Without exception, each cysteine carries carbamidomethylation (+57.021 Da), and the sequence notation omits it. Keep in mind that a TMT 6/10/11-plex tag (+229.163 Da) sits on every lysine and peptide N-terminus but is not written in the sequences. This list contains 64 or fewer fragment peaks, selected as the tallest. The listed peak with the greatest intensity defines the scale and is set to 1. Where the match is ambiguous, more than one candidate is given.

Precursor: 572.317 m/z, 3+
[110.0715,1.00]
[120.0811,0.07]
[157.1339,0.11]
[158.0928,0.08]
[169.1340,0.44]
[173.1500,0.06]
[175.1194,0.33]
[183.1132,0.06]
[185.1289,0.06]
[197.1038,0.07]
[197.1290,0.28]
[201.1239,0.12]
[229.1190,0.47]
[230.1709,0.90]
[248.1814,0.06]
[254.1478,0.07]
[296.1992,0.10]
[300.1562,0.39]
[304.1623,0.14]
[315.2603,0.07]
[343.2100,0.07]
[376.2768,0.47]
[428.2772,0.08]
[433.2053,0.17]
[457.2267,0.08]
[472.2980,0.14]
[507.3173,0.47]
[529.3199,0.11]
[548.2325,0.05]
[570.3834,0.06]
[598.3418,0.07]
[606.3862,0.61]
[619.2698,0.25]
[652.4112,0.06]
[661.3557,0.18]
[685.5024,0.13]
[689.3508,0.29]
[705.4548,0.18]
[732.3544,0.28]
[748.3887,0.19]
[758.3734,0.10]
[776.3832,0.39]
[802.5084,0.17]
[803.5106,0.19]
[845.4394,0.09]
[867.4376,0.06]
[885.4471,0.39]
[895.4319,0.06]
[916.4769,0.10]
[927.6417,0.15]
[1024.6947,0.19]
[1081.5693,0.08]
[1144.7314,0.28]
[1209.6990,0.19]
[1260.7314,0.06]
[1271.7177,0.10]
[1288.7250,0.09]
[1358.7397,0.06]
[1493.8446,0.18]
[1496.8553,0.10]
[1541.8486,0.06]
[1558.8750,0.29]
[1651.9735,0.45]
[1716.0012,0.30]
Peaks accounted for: 376.28 y1 +K, 507.32 y2 +M, 606.39 y3 +V, 705.45 y4 +V, 802.51 y5 +P, 472.30 b2 +LE, 529.32 b3 +G, 689.35 b4 +C, 776.38 b5 +S, 457.23 b6^2+ +H, 758.37 b5-18, 895.43 b6-18, 315.26 a1, 661.36 a4, 748.39 a5, 296.20 internal PVV, 110.07 immonium H, 230.17 whole tag
Candidate peptides: {"LEGCSHPVVMK": "99%"}
Monoisotopic mass: 1713.9312 Da | Cleavages seen: 9 of 10 | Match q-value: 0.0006 | Organism: Homo sapiens

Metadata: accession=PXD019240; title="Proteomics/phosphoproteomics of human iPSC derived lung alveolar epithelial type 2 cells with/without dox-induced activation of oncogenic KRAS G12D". Sample organism: Homo sapiens. Sample details: strain: iPSC line with NKX2-1 GFP and SFTPC tdTomato reporters; material: iPSC-derived alveolar epithelial type 2 cells; genotype: doxycycline-inducible KRAS G12D in AAVS1; extract: whole proteome; tmt mix: doxycycline vs vehicle. Proteolytic enzyme: trypsin. Measurements were performed with Q Exactive HF-X as the instrument. Note that fragments of known charge are reported as if singly charged.